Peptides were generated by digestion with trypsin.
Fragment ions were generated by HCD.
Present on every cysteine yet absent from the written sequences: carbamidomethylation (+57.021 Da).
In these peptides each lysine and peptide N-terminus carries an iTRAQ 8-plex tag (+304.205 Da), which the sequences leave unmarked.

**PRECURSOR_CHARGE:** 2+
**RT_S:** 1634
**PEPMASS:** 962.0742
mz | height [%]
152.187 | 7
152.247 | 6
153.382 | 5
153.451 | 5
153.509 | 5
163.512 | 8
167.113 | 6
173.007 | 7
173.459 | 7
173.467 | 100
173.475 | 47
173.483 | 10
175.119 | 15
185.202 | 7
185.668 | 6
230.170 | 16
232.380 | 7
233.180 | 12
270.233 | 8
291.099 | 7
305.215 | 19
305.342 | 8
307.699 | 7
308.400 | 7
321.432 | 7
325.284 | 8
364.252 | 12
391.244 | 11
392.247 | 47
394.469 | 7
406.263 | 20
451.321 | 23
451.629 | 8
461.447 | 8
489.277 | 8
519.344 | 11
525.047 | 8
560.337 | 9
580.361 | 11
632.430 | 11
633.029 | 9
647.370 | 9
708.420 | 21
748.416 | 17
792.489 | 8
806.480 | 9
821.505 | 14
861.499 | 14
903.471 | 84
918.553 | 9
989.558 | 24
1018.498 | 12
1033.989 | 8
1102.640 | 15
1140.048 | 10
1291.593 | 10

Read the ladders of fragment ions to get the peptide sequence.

With m/z 962.0742 and charge 2+, the precursor has a neutral mass of 1922.134 Da.

y ions read from the C-terminal end; the starting point is water plus a proton (19.018):
y1 451.321: +432.303 = K(+304.21)
y2 580.361: +129.040 = E
y ion 708.420: +128.059 = maybe Q, or A + G; order not shown
y ion 821.505: +113.085 = L/I
From: last y ion; to: whole peptide (MH+); difference: 1101.64 = unidentified residues

For the b series, read from the N-terminus and start from a proton (1.007):
b1 392.247: +391.240 = S with the terminal +304.21
b3 560.337: +168.090 = maybe A + P; order not shown
b4 647.370: +87.033 = S
b5 748.416: +101.046 = T
b6 861.499: +113.083 = L/I
b7 989.558: +128.059 = Q
b8 1102.640: +113.082 = L/I

The steps fix S[gap 168.090]STLQLL[gap 128.059]EK, where a mass stands for residues that they leave open. L = Leu or Ile.

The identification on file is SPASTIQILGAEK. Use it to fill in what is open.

Gap 168.090 -> PA (168.090)
Gap 128.059 -> GA (128.059)
The peptide's calculated mass is 1922.130 Da.

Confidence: 99%
Matched peaks:
ion	m/z
b1+	392.247
b7+	989.558
y1+	451.321
y4+	708.420
whole tag	305.215
b5+	748.416
b8+	1102.640
y5+	821.505
b6+	861.499
a1+	364.252
y2+	580.361
b3+	560.337
b4+	647.370